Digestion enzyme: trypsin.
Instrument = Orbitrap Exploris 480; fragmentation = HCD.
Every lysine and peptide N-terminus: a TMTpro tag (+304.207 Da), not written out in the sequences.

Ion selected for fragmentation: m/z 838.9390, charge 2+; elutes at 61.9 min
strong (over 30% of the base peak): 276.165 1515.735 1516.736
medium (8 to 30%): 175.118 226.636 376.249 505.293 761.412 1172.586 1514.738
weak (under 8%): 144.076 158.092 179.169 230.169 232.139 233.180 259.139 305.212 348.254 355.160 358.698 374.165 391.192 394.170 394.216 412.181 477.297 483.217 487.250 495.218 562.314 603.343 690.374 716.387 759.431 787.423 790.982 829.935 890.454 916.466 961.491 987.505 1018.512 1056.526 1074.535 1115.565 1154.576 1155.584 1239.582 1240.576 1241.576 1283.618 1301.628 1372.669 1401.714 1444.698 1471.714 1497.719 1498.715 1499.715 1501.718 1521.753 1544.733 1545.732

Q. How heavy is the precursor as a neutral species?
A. Subtract 1.00728 from the m/z and multiply the result by 2: 1675.863 Da.

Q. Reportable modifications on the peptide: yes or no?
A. Modifications to report: none.

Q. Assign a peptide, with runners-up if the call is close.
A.
#1 AEGPGAEASVLDTR (prob. 0.99)

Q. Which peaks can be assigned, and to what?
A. y1 +R at 175.118, y2 +T at 276.165, y3 +D at 391.192, y5 +VL at 603.343, y6 +S at 690.374, y7 +A at 761.412, y8 +E at 890.454, y9 +A at 961.491, y10 +G at 1018.512, y11 +P at 1115.565, y12 +G at 1172.586, y13 +E at 1301.628, b1 +A at 376.249, b2 +E at 505.293, b3 +G at 562.314, b5 +PG at 716.387, b6 +A at 787.423, b7 +E at 916.466, b8 +A at 987.505, b9 +S at 1074.535, b12 +VLD at 1401.714, y1-NH3 at 158.092, y2-NH3 at 259.139, y3-NH3 at 374.165, y4-NH3 at 487.250, y12-H2O at 1154.576, y13-H2O at 1283.618, b9-H2O at 1056.526, b10-H2O at 1155.584, a1 at 348.254, a2 at 477.297, a6 at 759.431, parent-H2O²⁺ at 829.935, internal PGAE at 355.160, intact tag at 305.212

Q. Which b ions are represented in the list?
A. b1, b2, b3, b5, b6, b7, b8, b9 and b12.

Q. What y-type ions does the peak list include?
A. y1, y2, y3, y5, y6, y7, y8, y9, y10, y11, y12 and y13.